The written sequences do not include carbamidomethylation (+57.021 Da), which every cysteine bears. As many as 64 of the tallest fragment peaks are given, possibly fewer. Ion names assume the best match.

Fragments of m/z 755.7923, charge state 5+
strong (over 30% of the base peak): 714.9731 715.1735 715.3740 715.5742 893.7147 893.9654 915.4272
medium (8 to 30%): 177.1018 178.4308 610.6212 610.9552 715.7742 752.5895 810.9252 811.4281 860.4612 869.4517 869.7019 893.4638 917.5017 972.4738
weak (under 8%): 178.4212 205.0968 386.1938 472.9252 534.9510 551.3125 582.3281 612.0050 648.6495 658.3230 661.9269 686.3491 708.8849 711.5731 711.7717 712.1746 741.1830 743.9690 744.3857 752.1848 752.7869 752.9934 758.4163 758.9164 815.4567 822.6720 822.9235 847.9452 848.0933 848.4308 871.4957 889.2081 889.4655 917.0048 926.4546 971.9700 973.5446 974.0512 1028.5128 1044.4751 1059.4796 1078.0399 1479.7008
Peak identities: [(386.19, "y_6++"), (1044.48, "y_9+ +GTD"), (915.43, "y_16++"), (610.62, "y_16+++"), (971.97, "y_17++ +L"), (1028.51, "y_18++ +L"), (1078.04, "y_19++ +V"), (848.09, "y_23+++"), (714.97, "y_33^5"), (744.39, "y_34^5 +F"), (205.10, "b_2+ +GF"), (810.93, "b_16++"), (860.46, "b_17++ +V"), (917.00, "b_18++ +L"), (973.54, "b_19++ +L"), (177.10, "a_2+"), (752.18, "precursor-H2O^5"), (610.96, "y_16+++ M+1"), (715.17, "y_33^5 M+1"), (715.37, "y_33^5 M+2"), (715.57, "y_33^5 M+3"), (811.43, "b_16++ M+1"), (848.43, "y_23+++ M+1"), (917.50, "b_18++ M+1"), (972.47, "y_17++ M+1"), (974.05, "b_19++ M+1")]
Suggested sequence: GFPSVLRGGKYAATSQVLLPSKDVMQGTDEHVVCK
Est. probability: 90%
Modified residues: only the fixed ones
Formula: C165H268N46O51S2
Monoisotopic mass: 3773.9233 Da
Intensity explained: 61%
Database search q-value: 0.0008
Protein: Immunoglobulin heavy constant mu (IGHM, P01871)
Precursor neutral mass: 3773.925 Da
Order not shown by the fragments: P3-A12, A13-Q16, P20-Q26, G27-D29, E30-K35

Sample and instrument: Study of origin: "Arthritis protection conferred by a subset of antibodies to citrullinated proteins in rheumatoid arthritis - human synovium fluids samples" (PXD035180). The sample material stems from Homo sapiens. Synovial fluid from rheumatoid arthritis patients was subjected to immunoprecipitation with monoclonal anti-citrullinated protein antibodies (E4, L2, and the non-citrulline-binding mutant E4m) to identify captured proteins. Recorded for this sample: material: synovial fluid, immunoprecipitated; clinical group: rheumatoid arthritis. The enzyme used for digestion was trypsin. Fragmentation was carried out by HCD, with Orbitrap Fusion Lumos as the instrument.